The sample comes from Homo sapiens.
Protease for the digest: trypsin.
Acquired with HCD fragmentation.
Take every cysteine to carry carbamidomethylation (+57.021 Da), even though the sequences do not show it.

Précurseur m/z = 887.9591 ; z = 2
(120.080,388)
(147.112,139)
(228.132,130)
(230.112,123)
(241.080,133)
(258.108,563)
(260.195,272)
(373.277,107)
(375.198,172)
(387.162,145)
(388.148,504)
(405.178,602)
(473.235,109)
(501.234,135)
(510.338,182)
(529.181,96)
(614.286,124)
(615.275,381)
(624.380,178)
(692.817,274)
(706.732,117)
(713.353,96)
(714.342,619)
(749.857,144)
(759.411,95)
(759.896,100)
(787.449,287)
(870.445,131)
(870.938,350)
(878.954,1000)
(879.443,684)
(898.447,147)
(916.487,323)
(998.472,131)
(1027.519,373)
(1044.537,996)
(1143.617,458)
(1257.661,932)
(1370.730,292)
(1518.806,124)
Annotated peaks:
m/z 878.954: p-H2O²⁺
m/z 1044.537: y8
m/z 1257.661: y10
m/z 879.443: p-NH3²⁺
m/z 714.342: b6-NH3
m/z 405.178: b3
m/z 258.108: b2
m/z 388.148: b3-NH3
m/z 1143.617: y9
m/z 120.080: F immonium
m/z 615.275: b5-NH3
m/z 1027.519: y8-NH3
m/z 916.487: y7
m/z 1370.730: y11
m/z 787.449: y6
m/z 692.817: b11-H2O²⁺
m/z 260.195: y2
m/z 510.338: y4
m/z 624.380: y5
m/z 387.162: b3-H2O
m/z 749.857: b12-NH3²⁺
m/z 147.112: y1
m/z 501.234: b4-NH3
m/z 241.080: b2-NH3
m/z 228.132: internal LN
m/z 614.286: b5-H2O
m/z 230.112: a2
m/z 373.277: y3
m/z 713.353: b6-H2O
m/z 759.411: y12²⁺
Shortlist:
* QEFLNVQEYNHLLK, 0.99
Modifications: none; Calculated mass: 1773.9050 Da; Explained intensity: 88%; Bonds covered: 12 of 13